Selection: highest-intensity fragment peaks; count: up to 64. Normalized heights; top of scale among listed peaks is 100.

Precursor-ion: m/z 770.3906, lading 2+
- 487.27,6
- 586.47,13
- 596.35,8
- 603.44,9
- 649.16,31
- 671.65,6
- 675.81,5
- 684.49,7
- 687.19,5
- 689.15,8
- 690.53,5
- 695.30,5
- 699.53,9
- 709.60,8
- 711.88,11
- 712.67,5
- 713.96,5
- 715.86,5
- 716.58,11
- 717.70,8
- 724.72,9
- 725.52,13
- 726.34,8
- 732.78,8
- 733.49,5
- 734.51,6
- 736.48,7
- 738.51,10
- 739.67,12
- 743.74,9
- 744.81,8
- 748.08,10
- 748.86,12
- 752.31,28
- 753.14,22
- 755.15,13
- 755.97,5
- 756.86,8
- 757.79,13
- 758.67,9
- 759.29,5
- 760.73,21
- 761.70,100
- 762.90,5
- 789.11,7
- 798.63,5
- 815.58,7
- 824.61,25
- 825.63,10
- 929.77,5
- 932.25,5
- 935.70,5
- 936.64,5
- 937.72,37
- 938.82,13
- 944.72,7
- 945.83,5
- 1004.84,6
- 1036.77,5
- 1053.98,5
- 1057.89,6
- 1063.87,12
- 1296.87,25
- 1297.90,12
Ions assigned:
ion	m/z
p-18^2	761.70
y(8)	937.72
y(11)^2	649.16
y(7)	824.61
y(11)	1296.87
b(5)-17	586.47
y(6)	725.52
y(8) 13C	938.82
y(11) 13C	1297.90
b(6)	716.58
y(7) 13C	825.63
b(5)	603.44
b(6)-17	699.53
y(5)	596.35
b(7)	815.58
b(8)	944.72
b(4)-17	487.27
y(9)	1036.77
b(8) 13C	945.83
b(7)-17	798.63
Proposed sequence: QDPYVIVEYGTQK (99%)
Modifications: none
Calculated mass: 1538.7617 Da
Share of listed intensity explained: 49%
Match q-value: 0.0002
From protein: C2 domain-containing protein (SELMODRAFT_27199, D8QST1)
Observed mass: 1538.767 Da

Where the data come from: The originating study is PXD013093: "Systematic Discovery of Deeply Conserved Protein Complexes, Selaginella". The biological source of the sample is Selaginella moellendorffii. Experimental condition: run type: fraction series; material: green tissue; extract: native protein extract, size exclusion chromatography; fraction: SEC fraction 04. The proteins underwent trypsin digestion. The measurements were made on Orbitrap Fusion Lumos. Fragment tolerance: 0.5 m/z.